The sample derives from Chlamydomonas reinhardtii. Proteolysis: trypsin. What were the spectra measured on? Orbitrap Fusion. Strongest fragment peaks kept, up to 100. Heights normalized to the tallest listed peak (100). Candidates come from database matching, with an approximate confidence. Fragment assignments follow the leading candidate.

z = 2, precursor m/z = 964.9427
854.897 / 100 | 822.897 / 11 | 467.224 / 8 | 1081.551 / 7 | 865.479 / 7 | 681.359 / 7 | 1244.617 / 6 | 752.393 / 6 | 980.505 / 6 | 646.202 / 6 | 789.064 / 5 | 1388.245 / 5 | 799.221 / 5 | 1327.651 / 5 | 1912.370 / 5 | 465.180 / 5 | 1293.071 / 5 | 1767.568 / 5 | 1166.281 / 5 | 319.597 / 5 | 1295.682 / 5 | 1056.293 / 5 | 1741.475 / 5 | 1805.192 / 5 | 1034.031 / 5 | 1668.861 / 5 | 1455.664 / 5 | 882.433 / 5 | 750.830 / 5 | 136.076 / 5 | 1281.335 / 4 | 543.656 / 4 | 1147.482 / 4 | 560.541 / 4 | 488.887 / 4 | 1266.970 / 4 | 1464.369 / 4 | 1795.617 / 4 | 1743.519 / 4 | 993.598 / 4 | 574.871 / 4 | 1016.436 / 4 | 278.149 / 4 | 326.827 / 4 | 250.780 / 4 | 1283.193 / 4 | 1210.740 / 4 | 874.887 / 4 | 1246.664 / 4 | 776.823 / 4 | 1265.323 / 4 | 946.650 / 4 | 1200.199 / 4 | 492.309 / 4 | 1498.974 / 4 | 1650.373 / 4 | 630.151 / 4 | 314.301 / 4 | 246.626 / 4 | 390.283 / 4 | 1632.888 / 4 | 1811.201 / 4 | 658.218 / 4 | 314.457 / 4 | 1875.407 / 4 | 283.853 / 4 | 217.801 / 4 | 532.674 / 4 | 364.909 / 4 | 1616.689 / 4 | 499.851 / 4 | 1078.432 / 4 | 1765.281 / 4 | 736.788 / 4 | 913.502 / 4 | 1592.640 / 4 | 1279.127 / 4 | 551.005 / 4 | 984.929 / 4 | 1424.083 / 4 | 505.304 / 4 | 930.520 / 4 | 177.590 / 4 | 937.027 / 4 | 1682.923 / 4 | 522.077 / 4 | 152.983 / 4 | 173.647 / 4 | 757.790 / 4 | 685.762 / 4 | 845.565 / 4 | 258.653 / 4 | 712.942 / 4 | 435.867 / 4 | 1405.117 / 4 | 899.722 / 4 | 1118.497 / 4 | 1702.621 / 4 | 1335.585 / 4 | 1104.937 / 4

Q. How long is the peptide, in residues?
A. 16 residues long.

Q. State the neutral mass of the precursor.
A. 1927.871 Da, calculated as (m/z − 1.00728) × 2.

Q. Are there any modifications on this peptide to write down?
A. Yes, the following: oxidation on M6.

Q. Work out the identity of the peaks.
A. imm(Y) (136.076) | int(PGYM[Oxidation]) (465.180) | y_3 (467.224) | y_5 (681.359) | y_6 (752.393) | y_14-64^2 (822.897) | y_14^2 (854.897) | y_7 (865.479) | y_8 (980.505) | y_9 (1081.551) | y_10 (1244.617) | y_11-64 (1327.651)

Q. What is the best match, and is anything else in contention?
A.
#1 GYPGYM[Oxidation]YTDLATIYER: very high, 99%